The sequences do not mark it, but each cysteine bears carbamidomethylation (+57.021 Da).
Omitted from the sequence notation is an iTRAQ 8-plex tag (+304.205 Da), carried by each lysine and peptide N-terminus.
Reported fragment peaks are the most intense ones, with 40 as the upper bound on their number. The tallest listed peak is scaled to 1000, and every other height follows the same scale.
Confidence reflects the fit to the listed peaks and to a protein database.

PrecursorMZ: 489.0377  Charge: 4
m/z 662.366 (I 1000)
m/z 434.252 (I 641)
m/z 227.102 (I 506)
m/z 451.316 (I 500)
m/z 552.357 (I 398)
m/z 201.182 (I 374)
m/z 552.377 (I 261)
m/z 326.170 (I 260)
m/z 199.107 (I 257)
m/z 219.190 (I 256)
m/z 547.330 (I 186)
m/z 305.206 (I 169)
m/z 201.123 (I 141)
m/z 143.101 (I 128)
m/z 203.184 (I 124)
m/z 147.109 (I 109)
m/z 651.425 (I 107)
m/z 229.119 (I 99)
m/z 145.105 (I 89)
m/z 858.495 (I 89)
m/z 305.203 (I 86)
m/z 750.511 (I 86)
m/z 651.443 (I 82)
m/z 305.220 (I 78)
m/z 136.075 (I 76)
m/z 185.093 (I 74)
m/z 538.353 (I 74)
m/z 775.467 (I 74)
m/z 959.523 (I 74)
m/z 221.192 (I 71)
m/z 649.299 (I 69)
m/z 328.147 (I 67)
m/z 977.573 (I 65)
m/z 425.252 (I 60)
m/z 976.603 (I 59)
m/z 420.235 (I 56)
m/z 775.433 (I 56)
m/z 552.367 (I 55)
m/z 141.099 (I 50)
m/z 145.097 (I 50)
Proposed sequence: ELDLTTPEVVTK
Certainty: almost certain
Mods: only the fixed ones; Molecular formula: C73[13C]14H149N19[15N]2O28; Calculated mass: 1952.1291 Da; Precursor mass error: -3.8 ppm; Matched intensity: 43%; Bonds covered: 8 of 11; Protein: ERBB-3 BINDING PROTEIN 1 (Ahy_A02g006661, A0A445AKL9); Location: 10-21; Residues the ladder does not order: L4-T6, P7-E8
Peaks accounted for:
326.170 → internal-PEV
434.252 → b1
451.316 → y1
547.330 → b2
552.367 → y2
651.443 → y3
662.366 → b3
750.511 → y4
858.495 → b5-H2O
959.523 → b6-H2O
976.603 → y6

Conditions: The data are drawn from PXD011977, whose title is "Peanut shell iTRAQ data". The sample is from Arachis hypogaea. Sample conditions: run type: fraction series; material: shell; extract: high-pH reversed-phase peptide fraction; itraq channels: mixed treatment conditions. Digestion: trypsin. Measured on TripleTOF 5600.